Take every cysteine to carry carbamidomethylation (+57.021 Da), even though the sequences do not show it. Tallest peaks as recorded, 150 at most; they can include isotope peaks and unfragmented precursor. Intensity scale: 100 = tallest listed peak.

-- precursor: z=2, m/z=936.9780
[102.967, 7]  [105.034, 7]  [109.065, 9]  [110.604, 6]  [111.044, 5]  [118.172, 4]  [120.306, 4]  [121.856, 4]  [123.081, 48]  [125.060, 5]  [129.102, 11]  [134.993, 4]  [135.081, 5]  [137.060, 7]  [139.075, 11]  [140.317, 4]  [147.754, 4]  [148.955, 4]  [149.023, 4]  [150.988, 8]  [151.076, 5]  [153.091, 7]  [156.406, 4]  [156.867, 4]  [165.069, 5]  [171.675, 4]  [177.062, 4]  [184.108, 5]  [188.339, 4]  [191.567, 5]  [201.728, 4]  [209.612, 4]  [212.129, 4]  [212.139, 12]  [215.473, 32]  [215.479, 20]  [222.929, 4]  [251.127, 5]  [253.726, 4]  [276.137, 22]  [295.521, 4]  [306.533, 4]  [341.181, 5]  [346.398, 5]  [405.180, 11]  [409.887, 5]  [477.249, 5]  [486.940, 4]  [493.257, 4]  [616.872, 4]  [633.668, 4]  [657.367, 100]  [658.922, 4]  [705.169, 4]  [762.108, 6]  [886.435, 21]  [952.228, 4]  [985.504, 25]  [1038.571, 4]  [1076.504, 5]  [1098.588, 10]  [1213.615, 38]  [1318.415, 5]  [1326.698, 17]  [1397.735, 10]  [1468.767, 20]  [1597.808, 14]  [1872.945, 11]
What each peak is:
y6 657.367
y8 886.435
y9 985.504
y9 2+ 493.257
y10 1098.588
y11 1213.615
y12 1326.698
y13 1397.735
y14 1468.767
b2 276.137
b3 405.180
b2-CH4SO 212.139
b3-CH4SO 341.181
parent 1872.945
Assignment: M(ox)KEAALDIVNDPNGITR (prob. 99%)
Modifications: oxidation on M1; Chemical formula: C78H133N23O28S; Intensity explained: 45%; Cleavages seen: 9 of 16; Protein match: C-phycocyanin beta subunit (cpcB, Q54714); Position in protein: 134-150; Organism: Synechocystis sp.; Residues whose order the peaks leave open: M1-K2, N10-D11, P12-R17

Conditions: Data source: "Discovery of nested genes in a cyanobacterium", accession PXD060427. Sample from Synechocystis sp. PCC 6803. The sample: strain: PCC 6803 wild type; material: cells; genotype: wild type carrying rhamnose-inducible FLAG-tagged protein plasmid; medium: CD medium, high-density cultivation; time: 24 h after rhamnose induction; extract: anti-FLAG co-immunoprecipitation eluate. Proteolysis was carried out with trypsin. Note that the instrument was Q Exactive HF. Peaks come from MaxQuant's processed lists, in which most multiply charged fragments are given as 1+.